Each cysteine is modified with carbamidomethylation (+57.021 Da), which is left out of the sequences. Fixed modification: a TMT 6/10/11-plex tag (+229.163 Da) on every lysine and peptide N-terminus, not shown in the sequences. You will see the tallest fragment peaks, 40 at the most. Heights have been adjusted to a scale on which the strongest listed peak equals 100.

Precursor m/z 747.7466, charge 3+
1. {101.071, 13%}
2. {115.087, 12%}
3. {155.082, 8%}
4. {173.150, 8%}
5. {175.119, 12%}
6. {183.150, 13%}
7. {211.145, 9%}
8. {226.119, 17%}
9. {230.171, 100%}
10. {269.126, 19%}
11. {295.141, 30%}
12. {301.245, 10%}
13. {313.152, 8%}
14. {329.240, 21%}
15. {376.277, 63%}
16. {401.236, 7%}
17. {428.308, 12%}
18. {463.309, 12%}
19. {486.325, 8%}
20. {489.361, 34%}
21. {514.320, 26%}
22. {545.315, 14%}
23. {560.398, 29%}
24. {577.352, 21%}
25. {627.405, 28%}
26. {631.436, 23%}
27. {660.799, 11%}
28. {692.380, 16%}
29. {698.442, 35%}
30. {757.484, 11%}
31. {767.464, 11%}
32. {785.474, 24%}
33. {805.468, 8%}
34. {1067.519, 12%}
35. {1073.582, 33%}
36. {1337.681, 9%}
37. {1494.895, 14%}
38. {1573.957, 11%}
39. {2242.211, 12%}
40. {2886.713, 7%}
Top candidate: NGILASPQSAPGNLDNSK
Certainty: 0.99
Alternatives: nothing close
Calculated monoisotopic mass: 2240.2167 Da
Bonds covered: 11 of 17
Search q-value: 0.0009
Measured neutral mass: 2240.218 Da
Peak annotations: Q immonium at 101.071, int(APG) at 226.119, whole tag at 230.171, int(PGN) at 269.126, int(SPQ-H2O) at 295.141, int(SPQ) at 313.152, y1 at 376.277, b2 at 401.236, y2 at 463.309, a3 at 486.325, b3 at 514.320, y3 at 577.352, b4 at 627.405, y4 at 692.380, b5 at 698.442, a6 at 757.484, b6-H2O at 767.464, b6 at 785.474, y5 at 805.468, y8 at 1073.582

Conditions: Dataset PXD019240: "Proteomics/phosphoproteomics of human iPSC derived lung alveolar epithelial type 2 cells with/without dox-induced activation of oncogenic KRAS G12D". Taxonomy: Homo sapiens. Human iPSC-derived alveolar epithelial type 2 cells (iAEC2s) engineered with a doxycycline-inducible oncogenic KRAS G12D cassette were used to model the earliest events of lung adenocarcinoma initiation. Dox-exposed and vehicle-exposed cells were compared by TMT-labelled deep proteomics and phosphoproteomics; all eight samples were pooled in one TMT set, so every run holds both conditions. Sample details: strain: iPSC line with NKX2-1 GFP and SFTPC tdTomato reporters; material: iPSC-derived alveolar epithelial type 2 cells; genotype: doxycycline-inducible KRAS G12D in AAVS1; extract: whole proteome; tmt mix: doxycycline vs vehicle. The sample was digested using trypsin. Measurements were performed with Q Exactive HF-X as the instrument. These are deconvoluted peaks, so an ion of higher charge, the precursor included, can appear at its 1+ m/z.